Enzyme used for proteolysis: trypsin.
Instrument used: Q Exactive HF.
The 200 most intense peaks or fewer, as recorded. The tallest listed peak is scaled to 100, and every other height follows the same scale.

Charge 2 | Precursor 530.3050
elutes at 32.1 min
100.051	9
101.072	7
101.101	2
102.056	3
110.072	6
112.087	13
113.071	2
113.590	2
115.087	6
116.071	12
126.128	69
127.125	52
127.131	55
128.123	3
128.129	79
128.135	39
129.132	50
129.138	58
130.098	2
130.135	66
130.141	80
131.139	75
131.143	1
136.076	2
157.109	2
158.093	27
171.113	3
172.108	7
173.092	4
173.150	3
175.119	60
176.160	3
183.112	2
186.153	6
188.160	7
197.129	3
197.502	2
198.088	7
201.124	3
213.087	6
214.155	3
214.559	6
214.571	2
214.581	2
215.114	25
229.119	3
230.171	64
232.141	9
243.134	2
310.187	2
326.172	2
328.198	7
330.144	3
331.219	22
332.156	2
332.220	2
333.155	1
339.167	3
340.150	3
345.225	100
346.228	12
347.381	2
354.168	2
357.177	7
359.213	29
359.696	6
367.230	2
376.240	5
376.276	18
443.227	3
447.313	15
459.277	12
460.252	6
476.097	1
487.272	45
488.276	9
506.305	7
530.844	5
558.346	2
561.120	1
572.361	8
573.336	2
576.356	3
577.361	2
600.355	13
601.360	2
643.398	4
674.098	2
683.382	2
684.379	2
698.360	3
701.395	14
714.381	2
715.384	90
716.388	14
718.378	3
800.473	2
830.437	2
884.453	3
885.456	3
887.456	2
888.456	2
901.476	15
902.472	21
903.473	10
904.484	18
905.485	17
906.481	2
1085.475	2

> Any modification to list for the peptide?
The answer is yes: a TMT 6/10/11-plex tag on the N-terminus.

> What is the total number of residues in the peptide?
7 residues long.

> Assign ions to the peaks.
101.072 = Imm-Q, 102.056 = Imm-E, 112.087 = Imm-R-NH3, 126.128 = reporter, 127.125 = reporter, 127.131 = reporter, 128.123 = reporter, 128.129 = reporter, 128.135 = reporter, 129.132 = reporter, 129.138 = reporter, 130.135 = reporter, 130.141 = reporter, 131.139 = reporter, 131.143 = reporter, 157.109 = y1-H2O, 158.093 = y1-NH3, 171.113 = internal LG, 175.119 = y1, 201.124 = internal LD-CO, 215.114 = y2-NH3, 229.119 = internal LD, 230.171 = cleaved tag, 232.141 = y2, 328.198 = y3-NH3, 331.219 = a1, 332.220 = a1 isotope, 345.225 = y3, 346.228 = y3 isotope, 357.177 = internal QLD, 359.213 = b1, 443.227 = y4-NH3, 459.277 = a2, 460.252 = y4, 487.272 = b2, 488.276 = b2 isotope, 572.361 = a3, 573.336 = y5, 600.355 = b3, 601.360 = b3 isotope, 683.382 = y6-H2O, 698.360 = b4-NH3, 701.395 = y6, 715.384 = b4, 716.388 = b4 isotope

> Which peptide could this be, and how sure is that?
(tmt)-EQLDLGR - firm

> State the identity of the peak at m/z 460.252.
At m/z 460.252: y4, corresponding to the last 4 residues (DLGR), charge 1+.

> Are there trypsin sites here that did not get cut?
Zero.